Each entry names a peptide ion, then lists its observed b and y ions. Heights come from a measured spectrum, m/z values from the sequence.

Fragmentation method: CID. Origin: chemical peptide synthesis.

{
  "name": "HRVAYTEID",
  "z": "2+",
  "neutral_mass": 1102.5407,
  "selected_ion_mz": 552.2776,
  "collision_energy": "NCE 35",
  "peak_list": {"485.759": [100, "b8++"],"429.217": [69, "b7++"],"857.426": [33, "b7+"],"464.273": [9, "b4+"],"477.219": [9, "y4+"],"627.336": [9, "b5+"],"247.129": [8, "y2+"],"728.384": [5, "b6+"],"294.167": [4, "b2+"],"364.696": [3, "b6++"],"376.171": [2, "y3+"],"393.236": [2, "b3+"],"640.282": [2, "y5+"],"711.320": [1, "y6+"],"810.388": [1, "y7+"],"966.489": [1, "y8+"]}
}

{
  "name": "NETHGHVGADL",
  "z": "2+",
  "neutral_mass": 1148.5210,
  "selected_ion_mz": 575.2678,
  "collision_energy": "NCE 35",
  "peak_list": {"509.720": [100, "b10++"],"452.207": [20, "b9++"],"453.725": [19, "y9++"],"775.348": [19, "b7+"],"805.395": [17, "y8+"],"676.280": [15, "b6+"],"518.246": [14, "y10++"],"474.256": [13, "y5+"],"244.093": [12, "b2+"],"247.129": [10, "y2+"],"906.443": [10, "y9+"],"539.221": [9, "b5+"],"388.178": [8, "b7++"],"668.336": [7, "y7+"],"416.688": [6, "b8++"],"403.201": [5, "y8++"],"903.407": [5, "b9+"],"345.140": [4, "b3+"],"482.199": [4, "b4+"],"375.187": [3, "y4+"],"611.315": [2, "y6+"],"832.370": [2, "b8+"]}
}

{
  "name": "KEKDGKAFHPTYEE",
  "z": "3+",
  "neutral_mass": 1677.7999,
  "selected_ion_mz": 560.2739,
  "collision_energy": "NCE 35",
  "peak_list": {"766.381": [100, "b13++"],"701.859": [29, "b12++"],"521.277": [18, "b9++"],"757.420": [16, "b7+"],"589.777": [14, "y10++"],"638.267": [14, "y5+"],"501.267": [9, "b4+"],"775.326": [9, "y6+"],"620.328": [8, "b11++"],"775.860": [6, "y13++"],"452.748": [3, "b8++"],"541.214": [3, "y4+"],"277.103": [2, "y2+"],"343.695": [2, "b6++"],"440.166": [2, "y3+"],"711.338": [2, "y12++"],"993.431": [2, "y8+"],"497.219": [1, "y8++"]}
}

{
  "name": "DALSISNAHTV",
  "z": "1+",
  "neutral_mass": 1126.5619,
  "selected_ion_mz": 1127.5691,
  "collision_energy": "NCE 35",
  "peak_list": {"1010.490": [100, "b10+"],"909.442": [64, "b9+"],"1012.542": [32, "y10+"],"772.384": [20, "b8+"],"628.305": [14, "y6+"],"828.421": [12, "y8+"],"941.505": [8, "y9+"],"741.389": [6, "y7+"],"356.193": [5, "y3+"],"541.273": [5, "y5+"],"427.230": [2, "y4+"]}
}